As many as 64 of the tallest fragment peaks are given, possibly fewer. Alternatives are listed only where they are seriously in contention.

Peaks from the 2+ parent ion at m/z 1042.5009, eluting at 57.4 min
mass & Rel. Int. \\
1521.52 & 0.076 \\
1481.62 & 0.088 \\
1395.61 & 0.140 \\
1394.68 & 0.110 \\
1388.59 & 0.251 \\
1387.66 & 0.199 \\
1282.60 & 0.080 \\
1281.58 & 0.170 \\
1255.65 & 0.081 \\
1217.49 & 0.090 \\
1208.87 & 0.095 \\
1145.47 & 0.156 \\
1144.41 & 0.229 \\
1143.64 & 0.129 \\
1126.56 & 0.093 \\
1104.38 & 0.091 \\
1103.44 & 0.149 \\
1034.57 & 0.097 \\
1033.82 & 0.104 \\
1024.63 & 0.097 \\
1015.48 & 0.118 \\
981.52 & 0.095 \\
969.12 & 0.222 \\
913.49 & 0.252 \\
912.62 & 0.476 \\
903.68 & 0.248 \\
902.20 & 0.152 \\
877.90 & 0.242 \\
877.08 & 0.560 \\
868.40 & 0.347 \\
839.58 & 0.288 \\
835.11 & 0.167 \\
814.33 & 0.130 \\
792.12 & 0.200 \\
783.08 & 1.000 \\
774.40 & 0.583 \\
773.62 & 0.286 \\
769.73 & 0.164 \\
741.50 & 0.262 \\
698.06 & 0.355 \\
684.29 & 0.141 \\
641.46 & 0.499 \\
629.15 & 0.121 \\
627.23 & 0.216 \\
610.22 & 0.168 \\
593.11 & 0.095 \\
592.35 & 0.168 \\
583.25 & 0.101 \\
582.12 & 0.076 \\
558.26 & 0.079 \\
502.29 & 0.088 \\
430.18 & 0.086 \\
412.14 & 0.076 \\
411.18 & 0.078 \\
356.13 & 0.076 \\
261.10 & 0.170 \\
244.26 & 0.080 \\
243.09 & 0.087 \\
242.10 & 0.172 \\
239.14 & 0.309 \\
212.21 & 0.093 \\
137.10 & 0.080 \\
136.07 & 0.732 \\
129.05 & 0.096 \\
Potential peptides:
1. GTAEGGHYELEHLSTIGALE (confidence 99%)
Error: +0.7 ppm | Bond coverage: 12 of 19 | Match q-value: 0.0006 | Protein match: Snurportin-1 (snupn.L, A0A8J0UQW7) | Residues: 341-360 | Observed mass: 2082.987 Da | Order taken from the database: G1-G5, G6-H7, Y8-E9, I16-G17
Fragment annotation:
- 783.08: b(15)-H2O++
- 136.07: Y immonium
- 877.08: b(17)++
- 641.46: b(12)++
- 912.62: b(18)++
- 698.06: b(13)++
- 741.50: b(14)++
- 1144.41: b(11)
- 969.12: b(19)++
- 792.12: b(15)++
- 261.10: y(2)
- 1281.58: b(12)
- 610.22: b(7)
- 835.11: y(15)++
- 1145.47: b(11) M+1
- 902.20: b(9)
- 1015.48: b(10)
- 1394.68: b(13)
- 1033.82: p-H2O++
- 212.21: b(3)-H2O
- 1126.56: b(11)-H2O
- 1481.62: b(14)
- 502.29: y(5)
- 1282.60: b(12) M+1
- 582.12: a(7)

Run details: The biological source of the sample is Xenopus laevis. The peptides come from proteins digested with trypsin. Recorded with HCD fragmentation (instrument: Orbitrap Fusion). Fragments were measured at unit resolution, so match them within 0.5 m/z.